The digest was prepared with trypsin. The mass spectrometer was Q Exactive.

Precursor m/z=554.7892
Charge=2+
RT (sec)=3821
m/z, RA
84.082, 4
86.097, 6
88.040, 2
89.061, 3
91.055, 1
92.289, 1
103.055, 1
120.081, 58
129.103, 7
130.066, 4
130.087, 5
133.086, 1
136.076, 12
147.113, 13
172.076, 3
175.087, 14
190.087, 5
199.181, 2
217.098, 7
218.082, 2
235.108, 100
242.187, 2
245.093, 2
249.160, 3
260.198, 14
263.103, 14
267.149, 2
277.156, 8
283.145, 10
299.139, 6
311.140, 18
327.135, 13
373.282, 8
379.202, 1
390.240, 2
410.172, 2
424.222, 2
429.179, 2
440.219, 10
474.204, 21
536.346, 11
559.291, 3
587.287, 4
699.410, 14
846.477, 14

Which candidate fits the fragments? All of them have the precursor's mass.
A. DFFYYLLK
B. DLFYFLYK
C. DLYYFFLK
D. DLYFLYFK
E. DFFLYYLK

DFFYYLLK, labeled A. Matched b and y ions by option: 8 for A, 1 for B, 2 for C, 1 for D and 6 for E.

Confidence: confident
Fragment ions: imm(K-NH3) at 84.082, imm(L/I) at 86.097, a1 at 88.040, imm(F) at 120.081, y1-H2O at 129.103, y1-NH3 at 130.087, imm(Y) at 136.076, y1 at 147.113, a2 at 235.108, y2-H2O at 242.187, b2-H2O at 245.093, int. YL-CO at 249.160, y2 at 260.198, b2 at 263.103, int. YL at 277.156, int. FY-CO at 283.145, int. YY-CO at 299.139, int. FY at 311.140, int. YY at 327.135, y3 at 373.282, int. YLL at 390.240, b3 at 410.172, int. YYL at 440.219, int. FYY at 474.204, y4 at 536.346, int. FYYL at 587.287, y5 at 699.410, y6 at 846.477